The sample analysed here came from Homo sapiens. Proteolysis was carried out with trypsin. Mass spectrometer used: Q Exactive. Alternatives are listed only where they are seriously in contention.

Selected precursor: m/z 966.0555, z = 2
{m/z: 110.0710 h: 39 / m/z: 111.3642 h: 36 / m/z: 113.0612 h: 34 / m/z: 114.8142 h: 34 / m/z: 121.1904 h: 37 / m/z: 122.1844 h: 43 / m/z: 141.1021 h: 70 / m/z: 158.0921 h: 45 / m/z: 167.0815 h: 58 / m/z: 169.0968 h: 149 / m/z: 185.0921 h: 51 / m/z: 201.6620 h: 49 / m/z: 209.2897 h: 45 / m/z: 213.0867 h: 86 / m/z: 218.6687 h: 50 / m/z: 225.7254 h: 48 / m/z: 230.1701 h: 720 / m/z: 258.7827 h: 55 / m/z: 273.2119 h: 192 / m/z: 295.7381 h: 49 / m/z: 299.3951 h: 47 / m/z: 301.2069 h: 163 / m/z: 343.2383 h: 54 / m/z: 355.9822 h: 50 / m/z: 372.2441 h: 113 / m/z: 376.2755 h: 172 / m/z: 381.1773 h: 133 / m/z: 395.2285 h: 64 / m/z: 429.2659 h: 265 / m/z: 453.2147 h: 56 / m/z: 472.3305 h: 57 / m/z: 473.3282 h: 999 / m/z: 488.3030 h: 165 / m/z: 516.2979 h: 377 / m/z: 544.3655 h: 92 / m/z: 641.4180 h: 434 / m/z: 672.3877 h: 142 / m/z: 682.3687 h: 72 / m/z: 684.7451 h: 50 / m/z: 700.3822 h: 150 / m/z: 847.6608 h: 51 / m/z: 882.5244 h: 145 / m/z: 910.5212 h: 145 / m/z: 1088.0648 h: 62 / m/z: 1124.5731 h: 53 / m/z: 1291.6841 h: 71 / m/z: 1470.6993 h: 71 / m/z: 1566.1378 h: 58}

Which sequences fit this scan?
(+229.16)-AAGSPSPLPAPDPAPK(+229.16) 0.99

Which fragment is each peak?
376.2755 = y1 +K(+229.16) | 473.3282 = y2 +P | 544.3655 = y3 +A | 641.4180 = y4 +P | 301.2069 = b1 +(+229.16)-A | 372.2441 = b2 +A | 429.2659 = b3 +G | 516.2979 = b4 +S | 700.3822 = b6 +PS | 910.5212 = b8 +PL | 682.3687 = b6-18 | 273.2119 = a1 | 488.3030 = a4 | 672.3877 = a6 | 882.5244 = a8 | 141.1021 = int. PA-28 | 167.0815 = int. SP-18 | 169.0968 = int. PA | 185.0921 = int. SP | 213.0867 = int. PD | 381.1773 = int. PAPD | 395.2285 = int. PSPL | 230.1701 = tag ion

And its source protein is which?
Tether containing UBX domain for GLUT4 (ASPSCR1, Q9BZE9), residues 497 to 512.

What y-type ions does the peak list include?
y1, y2, y3 and y4.

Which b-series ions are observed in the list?
b1, b2, b3, b4, b6 and b8.